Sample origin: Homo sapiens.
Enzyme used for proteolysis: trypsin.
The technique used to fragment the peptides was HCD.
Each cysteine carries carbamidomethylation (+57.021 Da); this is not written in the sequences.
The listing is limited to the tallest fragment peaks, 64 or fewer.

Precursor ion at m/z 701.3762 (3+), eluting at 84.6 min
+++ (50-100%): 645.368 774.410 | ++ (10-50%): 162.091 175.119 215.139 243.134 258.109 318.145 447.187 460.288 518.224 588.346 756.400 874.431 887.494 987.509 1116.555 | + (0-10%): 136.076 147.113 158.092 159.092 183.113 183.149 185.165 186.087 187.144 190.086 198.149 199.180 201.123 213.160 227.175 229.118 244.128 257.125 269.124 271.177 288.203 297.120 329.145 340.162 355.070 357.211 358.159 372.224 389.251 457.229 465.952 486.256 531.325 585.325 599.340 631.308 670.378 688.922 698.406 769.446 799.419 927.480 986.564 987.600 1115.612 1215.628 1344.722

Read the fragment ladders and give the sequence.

With a charge of 3+, the precursor at m/z 701.3762 amounts to 2101.107 Da as a neutral molecule.

y ions in order from the C-terminus, measured from water plus a proton (19.018):
y1 175.119: +156.101 = R
y2 288.203: +113.084 = L/I
y3 389.251: +101.048 = T
y4 460.288: +71.037 = A
y5 531.325: +71.037 = A
y6 588.346: +57.021 = G
y7 645.368: +57.022 = G
y8 774.410: +129.042 = E
y9 887.494: +113.084 = L/I
y10 986.564: +99.070 = V
y11 1115.612: +129.048 = E
What remains between the final y ion and the whole peptide (MH+)? 986.50 = a gap of unknown composition

Take a proton (1.007) as the start and read the b series from the N-terminus:
b1 190.086: +189.079 = F with the terminal +42.01
b2 318.145: +128.059 = Q
b3 447.187: +129.042 = E
b4 518.224: +71.037 = A
b5 631.308: +113.084 = L/I
b7 874.431: +243.123 = a gap that fits D + K, or R + S (order open)
b8 987.509: +113.078 = L/I
b9 1116.555: +129.046 = E
b10 1215.628: +99.073 = V

These steps get as far as (+42.01)-FQEAL[gap 243.123]LEVLEGGAATLR, leaving the gaps open. Any L could be I.

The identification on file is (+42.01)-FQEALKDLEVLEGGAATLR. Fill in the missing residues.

The gap of 243.123 is KD, calculated 243.122.
Peptide mass: 2101.106 Da (calculated).

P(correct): 99%
Marked peaks:
  158.092 y1-NH3
  162.091 a1
  175.119 y1
  185.165 int(VL-CO)
  186.087 int(GGA)
  187.144 int(TL-CO)
  190.086 b1
  201.123 int(DL-CO)
  213.160 int(VL)
  215.139 int(TL)
  229.118 int(DL)
  243.134 int(LE)
  244.128 int(KD)
  257.125 int(GGAA)
  258.109 int(QE)
  271.177 y2-NH3
  288.203 y2
  318.145 b2
  329.145 int(QEA)
  357.211 int(LKD)
  358.159 int(DLE)
  372.224 y3-NH3
  389.251 y3
  447.187 b3
  457.229 int(DLEV)
  460.288 y4
  486.256 int(KDLE)
  518.224 b4
  531.325 y5
  588.346 y6
  631.308 b5
  645.368 y7
  756.400 y8-H2O
  774.410 y8
  874.431 b7
  887.494 y9
  986.564 y10
  987.509 b8
  1115.612 y11
  1116.555 b9
  1215.628 b10